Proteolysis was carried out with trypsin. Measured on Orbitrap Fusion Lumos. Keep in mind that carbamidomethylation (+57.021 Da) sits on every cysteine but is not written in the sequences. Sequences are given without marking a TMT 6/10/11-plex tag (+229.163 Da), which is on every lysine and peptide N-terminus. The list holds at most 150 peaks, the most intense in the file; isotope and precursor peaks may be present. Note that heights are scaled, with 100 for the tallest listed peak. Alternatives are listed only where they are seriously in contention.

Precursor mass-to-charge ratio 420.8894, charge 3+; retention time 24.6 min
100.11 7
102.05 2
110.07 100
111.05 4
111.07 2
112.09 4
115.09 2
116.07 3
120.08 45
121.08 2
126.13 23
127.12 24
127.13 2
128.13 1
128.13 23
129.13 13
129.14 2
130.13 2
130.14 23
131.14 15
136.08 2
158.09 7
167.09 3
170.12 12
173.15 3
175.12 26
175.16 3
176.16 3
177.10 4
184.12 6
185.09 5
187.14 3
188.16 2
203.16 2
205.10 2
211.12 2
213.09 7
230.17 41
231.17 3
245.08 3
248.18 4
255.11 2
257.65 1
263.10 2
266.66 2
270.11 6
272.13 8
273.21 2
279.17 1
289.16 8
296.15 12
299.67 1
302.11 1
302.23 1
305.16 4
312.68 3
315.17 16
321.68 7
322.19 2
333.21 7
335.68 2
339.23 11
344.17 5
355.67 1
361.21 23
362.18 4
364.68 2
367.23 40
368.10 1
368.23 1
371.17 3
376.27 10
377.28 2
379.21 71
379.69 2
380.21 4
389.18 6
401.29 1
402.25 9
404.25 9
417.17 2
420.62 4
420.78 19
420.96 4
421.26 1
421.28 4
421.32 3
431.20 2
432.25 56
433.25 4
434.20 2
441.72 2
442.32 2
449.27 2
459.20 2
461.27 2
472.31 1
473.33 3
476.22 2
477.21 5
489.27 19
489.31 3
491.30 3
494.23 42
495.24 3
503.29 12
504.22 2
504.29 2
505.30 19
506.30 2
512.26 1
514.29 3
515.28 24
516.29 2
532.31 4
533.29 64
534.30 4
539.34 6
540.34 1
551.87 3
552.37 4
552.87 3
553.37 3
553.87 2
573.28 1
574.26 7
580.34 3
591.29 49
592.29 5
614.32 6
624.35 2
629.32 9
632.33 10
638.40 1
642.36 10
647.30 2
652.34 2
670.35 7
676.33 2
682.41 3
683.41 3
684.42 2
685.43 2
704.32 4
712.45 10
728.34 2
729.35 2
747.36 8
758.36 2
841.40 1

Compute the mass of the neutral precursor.
It is 1259.646 Da, since (m/z − 1.00728) × 3 gives that value.

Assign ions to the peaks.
[(102.05, "imm(E)"), (110.07, "imm(H)"), (111.07, "imm(H) M+1"), (112.09, "imm(R-NH3)"), (120.08, "imm(F)"), (121.08, "imm(F) M+1"), (126.13, "reporter ion"), (127.12, "reporter ion"), (127.13, "reporter ion"), (128.13, "reporter ion"), (128.13, "reporter ion"), (129.13, "reporter ion"), (129.14, "reporter ion"), (130.13, "reporter ion"), (130.14, "reporter ion"), (131.14, "reporter ion"), (158.09, "y1-NH3"), (175.12, "y1"), (184.12, "b1++"), (230.17, "cleaved tag"), (231.17, "cleaved tag M+1"), (257.65, "b2++"), (272.13, "y2-NH3"), (289.16, "y2"), (315.17, "b3++"), (339.23, "a1"), (367.23, "b1"), (368.23, "b1 M+1"), (379.69, "b4++"), (402.25, "y3"), (503.29, "y4"), (504.29, "y4 M+1"), (514.29, "b2"), (614.32, "y5-H2O"), (629.32, "b3"), (632.33, "y5"), (729.35, "y6-H2O"), (747.36, "y6"), (758.36, "b4"), (841.40, "b5-H2O")]

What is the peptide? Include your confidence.
HFDETINR [confident]

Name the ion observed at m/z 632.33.
Identity of m/z 632.33: y5 - the last 5 residues (ETINR), charge 1+.